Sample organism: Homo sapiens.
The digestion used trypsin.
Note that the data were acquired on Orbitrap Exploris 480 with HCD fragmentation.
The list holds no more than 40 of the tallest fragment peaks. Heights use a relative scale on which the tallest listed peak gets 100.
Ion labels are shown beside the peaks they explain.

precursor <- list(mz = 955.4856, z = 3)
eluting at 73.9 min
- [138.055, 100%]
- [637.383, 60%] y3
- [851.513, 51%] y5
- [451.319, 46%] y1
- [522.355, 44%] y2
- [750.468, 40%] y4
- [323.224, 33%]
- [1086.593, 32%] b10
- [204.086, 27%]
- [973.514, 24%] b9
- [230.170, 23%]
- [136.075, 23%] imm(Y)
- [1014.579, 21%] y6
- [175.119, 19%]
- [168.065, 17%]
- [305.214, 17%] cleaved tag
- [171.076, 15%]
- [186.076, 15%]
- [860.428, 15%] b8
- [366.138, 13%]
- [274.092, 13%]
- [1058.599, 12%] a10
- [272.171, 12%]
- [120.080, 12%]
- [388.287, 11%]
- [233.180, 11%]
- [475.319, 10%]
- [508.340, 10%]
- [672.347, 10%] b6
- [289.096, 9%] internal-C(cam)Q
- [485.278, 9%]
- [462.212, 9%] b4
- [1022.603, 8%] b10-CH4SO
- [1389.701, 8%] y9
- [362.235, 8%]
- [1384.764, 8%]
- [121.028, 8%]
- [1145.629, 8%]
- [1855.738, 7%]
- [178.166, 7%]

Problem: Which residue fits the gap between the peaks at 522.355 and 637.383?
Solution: The interval measures 115.028 and matches aspartate (D), residue mass 115.027.

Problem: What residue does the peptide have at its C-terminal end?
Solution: K (lysine).

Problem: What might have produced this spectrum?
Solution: GM(ox)TRPLSTLISSSQSC(cam)QYTLDAK(tmtpro)
Match probability: 0.95
Could also be: none

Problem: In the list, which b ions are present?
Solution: b4, b6, b8, b9 and b10.

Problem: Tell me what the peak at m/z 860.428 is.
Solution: You are looking at b8 at m/z 860.428, which corresponds to the first 8 residues (GMTRPLST), charge 1+.

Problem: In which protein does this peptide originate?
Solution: Apolipoprotein B-100 (APOB, P04114), residues 230 to 252.